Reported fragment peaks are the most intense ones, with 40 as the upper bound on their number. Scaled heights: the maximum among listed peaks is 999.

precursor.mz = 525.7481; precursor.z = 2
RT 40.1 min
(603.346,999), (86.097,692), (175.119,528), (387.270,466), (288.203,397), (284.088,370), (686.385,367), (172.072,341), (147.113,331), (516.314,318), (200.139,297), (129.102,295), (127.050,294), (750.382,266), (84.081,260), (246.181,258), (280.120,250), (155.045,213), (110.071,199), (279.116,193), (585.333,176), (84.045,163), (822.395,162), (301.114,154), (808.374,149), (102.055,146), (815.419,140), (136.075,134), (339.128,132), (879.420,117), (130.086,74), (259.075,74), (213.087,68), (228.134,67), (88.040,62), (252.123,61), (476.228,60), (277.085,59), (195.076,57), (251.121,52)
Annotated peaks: 84.045 (E-H2O immonium) | 86.097 (L/I immonium) | 102.055 (E immonium) | 155.045 (b2-NH3) | 172.072 (b2) | 175.119 (y1) | 259.075 (int(EM(+15.99)-H2O)) | 277.085 (int(EM(+15.99))) | 284.088 (b3-NH3) | 288.203 (y2) | 301.114 (b3) | 387.270 (y3) | 516.314 (y4) | 585.333 (y5-H2O) | 603.346 (y5) | 686.385 (y6-CH4SO) | 750.382 (y6) | 879.420 (y7)
Peptide: GNEM(+15.99)SEVLR (secure)
Formula: C41H71N13O17S | Intensity explained: 62% | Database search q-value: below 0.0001 | From protein: V-type proton ATPase catalytic subunit A (Atp6v1a, P50516) | Location: 281-289 | Protein's organism: Mus musculus | Observed mass: 1049.482 Da | Order not fixed by the main ion series: G1-N2

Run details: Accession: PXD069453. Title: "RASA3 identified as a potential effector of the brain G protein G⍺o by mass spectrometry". Sample from Mus musculus. Experimental condition: material: whole brain lysate immunoprecipitate; treatment: control IgG IP; extract: gel plug in-gel tryptic digest. The protein sample was treated with trypsin for digestion. The spectra were recorded on Q Exactive Plus.